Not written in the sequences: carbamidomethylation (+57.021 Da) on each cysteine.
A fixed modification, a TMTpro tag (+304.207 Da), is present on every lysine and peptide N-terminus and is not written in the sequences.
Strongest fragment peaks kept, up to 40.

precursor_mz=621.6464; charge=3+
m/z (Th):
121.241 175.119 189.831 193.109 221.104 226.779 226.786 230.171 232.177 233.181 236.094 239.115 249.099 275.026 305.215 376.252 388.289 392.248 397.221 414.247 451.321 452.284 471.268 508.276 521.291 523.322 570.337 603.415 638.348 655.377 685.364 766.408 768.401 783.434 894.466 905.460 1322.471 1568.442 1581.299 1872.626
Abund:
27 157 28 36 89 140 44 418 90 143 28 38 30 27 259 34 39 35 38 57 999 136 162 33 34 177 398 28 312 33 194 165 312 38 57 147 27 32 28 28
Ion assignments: 175.119 -> y1 +R | 414.247 -> y4 +PAA | 471.268 -> y5 +G | 570.337 -> y6 +V | 685.364 -> y7 +D | 452.284 -> b1 +F | 523.322 -> b2 +A | 638.348 -> b3 +D | 766.408 -> b4 +Q | 894.466 -> b5 +Q | 397.221 -> y4-NH3 | 768.401 -> y8-CH4SO | 905.460 -> y9-CH4SO | 305.215 -> tag ion
Assignment: FADQQHM[Oxidation]DVGPAAR - firm
Monoisotopic mass: 1861.9066 Da
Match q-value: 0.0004
From protein: Disks large-associated protein 3 (Dlgap3, P97838)
Location: 17-30
Precursor neutral mass: 1861.917 Da
Order not shown by the fragments: H6-M7, P11-A13

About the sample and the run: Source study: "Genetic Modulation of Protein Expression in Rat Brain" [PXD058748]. The specimen is from Rattus norvegicus. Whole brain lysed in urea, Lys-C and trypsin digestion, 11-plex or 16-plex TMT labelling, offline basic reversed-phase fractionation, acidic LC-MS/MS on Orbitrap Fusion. Conditions of this sample: material: whole brain. Enzyme used for proteolysis: trypsin. MS instrument: Orbitrap Fusion | fragmentation: HCD.